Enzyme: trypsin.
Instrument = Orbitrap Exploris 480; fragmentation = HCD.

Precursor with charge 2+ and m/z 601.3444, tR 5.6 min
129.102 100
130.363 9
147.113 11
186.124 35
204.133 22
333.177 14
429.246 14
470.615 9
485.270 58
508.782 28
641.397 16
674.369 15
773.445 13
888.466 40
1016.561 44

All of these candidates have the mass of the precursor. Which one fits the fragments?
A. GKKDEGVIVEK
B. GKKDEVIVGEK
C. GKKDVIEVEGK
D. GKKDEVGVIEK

(C)
Matches among the b and y ions: 7 for A, 8 for B, 11 for C and 7 for D.

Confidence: 0.99
Peaks accounted for: 129.102 is y1-18, 1016.561 is y9, 888.466 is y8, 186.124 is b2, 508.782 is y9^2+, 204.133 is y2, 641.397 is b6, 674.369 is y6, 429.246 is b4, 333.177 is y3, 773.445 is y7, 147.113 is y1